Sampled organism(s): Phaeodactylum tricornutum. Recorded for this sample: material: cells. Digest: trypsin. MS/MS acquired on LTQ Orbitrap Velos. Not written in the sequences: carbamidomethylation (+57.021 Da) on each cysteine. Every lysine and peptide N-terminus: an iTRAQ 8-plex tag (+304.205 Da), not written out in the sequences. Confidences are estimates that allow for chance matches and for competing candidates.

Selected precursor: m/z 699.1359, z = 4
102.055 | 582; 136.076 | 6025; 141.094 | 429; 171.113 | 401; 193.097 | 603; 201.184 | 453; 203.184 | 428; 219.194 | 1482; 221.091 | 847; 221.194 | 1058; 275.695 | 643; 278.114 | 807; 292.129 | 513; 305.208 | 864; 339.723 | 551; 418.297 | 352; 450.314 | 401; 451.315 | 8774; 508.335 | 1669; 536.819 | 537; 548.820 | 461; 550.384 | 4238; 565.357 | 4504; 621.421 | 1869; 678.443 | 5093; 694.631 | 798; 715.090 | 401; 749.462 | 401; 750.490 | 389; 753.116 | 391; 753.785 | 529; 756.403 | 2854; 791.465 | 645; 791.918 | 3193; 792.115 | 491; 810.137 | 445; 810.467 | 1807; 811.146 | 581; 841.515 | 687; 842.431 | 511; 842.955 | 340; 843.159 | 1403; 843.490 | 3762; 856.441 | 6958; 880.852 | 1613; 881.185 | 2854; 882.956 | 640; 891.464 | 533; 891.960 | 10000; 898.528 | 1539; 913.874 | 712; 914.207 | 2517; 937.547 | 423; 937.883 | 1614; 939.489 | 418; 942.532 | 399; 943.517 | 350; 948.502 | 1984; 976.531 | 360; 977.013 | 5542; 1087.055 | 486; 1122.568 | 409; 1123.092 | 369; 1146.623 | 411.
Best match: SNIALDEVHDIAEAIGYGAVK, secure, 99%
Backbone bonds with an ion: 11 of 20; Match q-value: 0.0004; Organism: Phaeodactylum tricornutum; Observed mass: 2792.514 Da; Order taken from the database: S1-V8, H9-I11
Identified fragments: immonium E at 102.055, immonium Y at 136.076, internal IG at 171.113, internal GY-28 at 193.097, internal GY at 221.091, y2(2+) at 275.695, internal GYG at 278.114, internal YGA at 292.129, y4(2+) at 339.723, y1 at 451.315, y2 at 550.384, y3 at 621.421, y4 at 678.443, p-18(4+) at 694.631, b11(2+) at 756.403, b12(2+) at 791.918, b13(2+) at 856.441, b14-18(2+) at 882.956, b14(2+) at 891.960, y6 at 898.528, b15-18(2+) at 939.489, b15(2+) at 948.502, b16(2+) at 977.013, b18(2+) at 1087.055, b19(2+) at 1122.568, b8 at 1146.623